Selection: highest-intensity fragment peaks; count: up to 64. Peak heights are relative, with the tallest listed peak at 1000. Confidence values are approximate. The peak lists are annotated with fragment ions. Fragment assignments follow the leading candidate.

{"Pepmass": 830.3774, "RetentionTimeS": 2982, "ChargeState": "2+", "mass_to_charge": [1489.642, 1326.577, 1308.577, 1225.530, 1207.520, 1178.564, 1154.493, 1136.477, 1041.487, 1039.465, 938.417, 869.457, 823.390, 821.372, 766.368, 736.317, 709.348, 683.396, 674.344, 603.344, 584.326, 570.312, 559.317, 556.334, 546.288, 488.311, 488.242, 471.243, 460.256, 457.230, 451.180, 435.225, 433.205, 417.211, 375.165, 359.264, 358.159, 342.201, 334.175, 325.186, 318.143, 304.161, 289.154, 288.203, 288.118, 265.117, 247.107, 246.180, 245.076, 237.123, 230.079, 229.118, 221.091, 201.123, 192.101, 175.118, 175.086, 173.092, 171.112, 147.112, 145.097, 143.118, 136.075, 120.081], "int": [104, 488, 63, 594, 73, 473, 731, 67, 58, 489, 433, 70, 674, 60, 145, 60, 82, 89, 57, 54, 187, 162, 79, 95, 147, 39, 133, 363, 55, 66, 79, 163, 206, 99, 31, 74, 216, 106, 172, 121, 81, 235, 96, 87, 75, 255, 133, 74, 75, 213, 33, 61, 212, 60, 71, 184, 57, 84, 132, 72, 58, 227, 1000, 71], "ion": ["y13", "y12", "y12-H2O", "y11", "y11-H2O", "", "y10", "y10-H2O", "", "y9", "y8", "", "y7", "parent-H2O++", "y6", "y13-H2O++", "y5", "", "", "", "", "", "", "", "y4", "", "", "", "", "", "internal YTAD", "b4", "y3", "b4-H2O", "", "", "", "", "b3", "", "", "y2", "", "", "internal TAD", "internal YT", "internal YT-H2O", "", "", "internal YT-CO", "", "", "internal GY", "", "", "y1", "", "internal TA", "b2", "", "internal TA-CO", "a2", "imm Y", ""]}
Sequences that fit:
* GIYTADTDGGYIEER (confident, 99%)
Modified residues: none; Elemental formula: C71H106N18O28; Calculated mass: 1658.7424 Da; Error: -1.3 ppm; Explained intensity: 70%; Precursor neutral mass: 1658.740 Da

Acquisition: The biological material was derived from Homo sapiens. Sample conditions: strain: K562; treatment: none (nuclear proteome); extract: nuclear extract, FASP digest; method: label-free, SAX fractionation; fraction: SAX pH 3. Fragmentation was carried out by HCD.